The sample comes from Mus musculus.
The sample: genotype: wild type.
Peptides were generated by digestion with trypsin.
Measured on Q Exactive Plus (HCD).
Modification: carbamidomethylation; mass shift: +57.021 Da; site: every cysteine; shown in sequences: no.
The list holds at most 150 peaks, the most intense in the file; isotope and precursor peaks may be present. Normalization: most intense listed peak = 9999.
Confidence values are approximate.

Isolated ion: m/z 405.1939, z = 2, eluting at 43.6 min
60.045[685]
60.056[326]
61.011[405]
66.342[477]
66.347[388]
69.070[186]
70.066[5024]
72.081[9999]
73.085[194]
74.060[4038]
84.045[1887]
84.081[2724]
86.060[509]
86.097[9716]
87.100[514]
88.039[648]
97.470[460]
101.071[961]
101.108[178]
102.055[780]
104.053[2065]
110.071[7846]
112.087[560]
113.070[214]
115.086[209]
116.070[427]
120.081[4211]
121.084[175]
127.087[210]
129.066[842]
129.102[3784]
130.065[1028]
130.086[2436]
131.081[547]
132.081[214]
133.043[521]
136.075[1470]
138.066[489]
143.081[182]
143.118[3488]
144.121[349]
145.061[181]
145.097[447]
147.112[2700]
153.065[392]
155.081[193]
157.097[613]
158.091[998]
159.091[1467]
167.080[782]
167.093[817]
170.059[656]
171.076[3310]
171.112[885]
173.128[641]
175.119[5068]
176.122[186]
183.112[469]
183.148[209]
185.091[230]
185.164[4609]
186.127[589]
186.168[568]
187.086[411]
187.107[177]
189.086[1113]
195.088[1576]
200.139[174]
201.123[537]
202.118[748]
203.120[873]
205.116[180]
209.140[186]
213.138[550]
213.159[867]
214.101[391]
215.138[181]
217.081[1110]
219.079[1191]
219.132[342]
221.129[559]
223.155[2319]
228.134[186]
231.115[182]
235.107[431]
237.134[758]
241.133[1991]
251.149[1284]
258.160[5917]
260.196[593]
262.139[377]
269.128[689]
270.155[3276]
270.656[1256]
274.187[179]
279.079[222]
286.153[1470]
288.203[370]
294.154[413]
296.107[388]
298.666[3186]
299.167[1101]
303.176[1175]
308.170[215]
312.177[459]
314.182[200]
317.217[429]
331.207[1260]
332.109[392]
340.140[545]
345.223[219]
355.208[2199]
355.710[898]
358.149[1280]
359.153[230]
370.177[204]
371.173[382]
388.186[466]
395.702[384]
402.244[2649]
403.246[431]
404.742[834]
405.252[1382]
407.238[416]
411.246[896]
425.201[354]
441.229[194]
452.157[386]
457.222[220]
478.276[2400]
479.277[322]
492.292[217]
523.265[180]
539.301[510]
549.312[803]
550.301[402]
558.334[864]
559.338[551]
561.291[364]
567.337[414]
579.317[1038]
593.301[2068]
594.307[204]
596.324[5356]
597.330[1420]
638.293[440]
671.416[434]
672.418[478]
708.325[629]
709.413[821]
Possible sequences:
1) TDDFGVR [99%]
PTMs: none | Elemental formula: C34H52N10O13 | Theoretical neutral mass: 808.3715 Da | Matched intensity: 21% | Cleavages seen: 6 of 6 | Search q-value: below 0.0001 | Species: Mus musculus
Ions assigned:
* 72.081 = imm V
* 73.085 = imm V+i
* 74.060 = a1
* 88.039 = imm D
* 112.087 = imm R-NH3
* 120.081 = imm F
* 121.084 = imm F+i
* 158.091 = y1-NH3
* 175.119 = y1
* 176.122 = y1+i
* 189.086 = a2
* 217.081 = b2
* 274.187 = y2
* 314.182 = y3-NH3
* 331.207 = y3
* 332.109 = b3
* 478.276 = y4
* 479.277 = y4+i
* 593.301 = y5
* 594.307 = y5+i
* 708.325 = y6